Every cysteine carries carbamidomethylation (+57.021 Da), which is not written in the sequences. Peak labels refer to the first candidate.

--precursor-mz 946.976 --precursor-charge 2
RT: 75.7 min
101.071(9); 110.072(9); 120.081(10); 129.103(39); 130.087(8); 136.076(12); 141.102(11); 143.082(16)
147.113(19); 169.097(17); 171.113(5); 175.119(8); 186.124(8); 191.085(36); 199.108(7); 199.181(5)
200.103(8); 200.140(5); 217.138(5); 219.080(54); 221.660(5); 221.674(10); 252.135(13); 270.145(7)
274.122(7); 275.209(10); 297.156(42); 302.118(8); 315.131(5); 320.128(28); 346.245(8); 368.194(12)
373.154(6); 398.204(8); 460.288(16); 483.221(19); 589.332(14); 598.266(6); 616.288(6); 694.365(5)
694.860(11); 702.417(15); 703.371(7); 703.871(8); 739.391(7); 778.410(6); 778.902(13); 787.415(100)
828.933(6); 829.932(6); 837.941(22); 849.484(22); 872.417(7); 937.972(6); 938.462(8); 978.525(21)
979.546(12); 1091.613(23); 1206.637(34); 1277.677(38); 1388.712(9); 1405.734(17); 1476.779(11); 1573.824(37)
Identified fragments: y1+ at 147.113, y2+ at 275.209, y3+ at 346.245, y4+ at 460.288, y5+ at 589.332, y6+ at 702.417, y7+ at 849.484, y8+ at 978.525, y9+ at 1091.613, y10+ at 1206.637, y11+ at 1277.677, y12+ at 1405.734, y12++ at 703.371, y13+ at 1476.779, y14+ at 1573.824, y14++ at 787.415, y15++ at 837.941, b2+ at 219.080, b3+ at 320.128, y1-H2O+ at 129.103, y1-NH3+ at 130.087, y12-NH3+ at 1388.712, y12-H2O++ at 694.365, y12-NH3++ at 694.860, y14-H2O++ at 778.410, y14-NH3++ at 778.902, y15-H2O++ at 828.933, b3-H2O+ at 302.118, b6-H2O+ at 598.266, a2+ at 191.085, parent-H2O++ at 937.972, parent-NH3++ at 938.462, int(PA-CO) at 141.102, int(PA) at 169.097, int(TP-CO) at 171.113, int(TP) at 199.108, int(AQ) at 200.103, int(AK) at 200.140, int(TPA-H2O) at 252.135, int(TPA) at 270.145, int(PAQ) at 297.156, int(QAD) at 315.131, int(PAQA) at 368.194, int(TPAQ) at 398.204, int(PAQAD) at 483.221, imm. Q at 101.071, imm. F at 120.081, y12++ 13C at 703.871
Shortlist:
1. SMTPAQADLEFLENAKK - almost certain, 99%
Calculated mass: 1891.9350 Da
Matched intensity: 87%
Neutral mass: 1891.937 Da

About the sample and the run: Sample source (organism): Homo sapiens. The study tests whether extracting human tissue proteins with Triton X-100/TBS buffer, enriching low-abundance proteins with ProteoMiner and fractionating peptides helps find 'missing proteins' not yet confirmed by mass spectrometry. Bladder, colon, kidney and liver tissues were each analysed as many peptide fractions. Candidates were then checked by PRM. Sample details: material: bladder tissue; method: LC-MS/MS, Q Exactive HF. Digestion enzyme: trypsin. Fragmentation was done with HCD.